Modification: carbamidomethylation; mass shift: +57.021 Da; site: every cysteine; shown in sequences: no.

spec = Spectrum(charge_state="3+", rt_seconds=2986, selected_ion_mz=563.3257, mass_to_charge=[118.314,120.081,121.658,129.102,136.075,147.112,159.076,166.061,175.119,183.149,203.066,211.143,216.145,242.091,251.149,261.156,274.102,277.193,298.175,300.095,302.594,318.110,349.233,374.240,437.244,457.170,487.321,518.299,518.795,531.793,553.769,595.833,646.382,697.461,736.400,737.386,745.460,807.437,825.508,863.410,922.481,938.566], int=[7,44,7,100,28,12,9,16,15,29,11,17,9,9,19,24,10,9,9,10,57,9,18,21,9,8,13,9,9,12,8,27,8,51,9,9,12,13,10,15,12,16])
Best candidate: KETDEFLKPIILGGK
Reliability: fairly high
Not ruled out: none close
Elemental formula: C78H130N18O23; Theoretical neutral mass: 1686.9556 Da; Bonds covered: 6 of 14; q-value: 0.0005; Measured neutral mass: 1686.955 Da; Order taken from the database: K1-L7, P9-I10
Explained peaks:
mz,ion
147.112,y1
261.156,y3
374.240,y4
487.321,y5
697.461,y7
349.233,y7 2+
863.410,b7
129.102,y1-H2O
518.299,internal-EFLK
120.081,imm F

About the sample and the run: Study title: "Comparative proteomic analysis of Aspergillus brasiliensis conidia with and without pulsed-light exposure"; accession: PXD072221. The origin of the sample is Aspergillus brasiliensis CBS 101740. Sample details: strain: CBS 101740; material: conidia; treatment: untreated control; dose: 0 J/cm2. The protein sample was treated with trypsin for digestion. The experiment used Q Exactive HF as its mass spectrometer.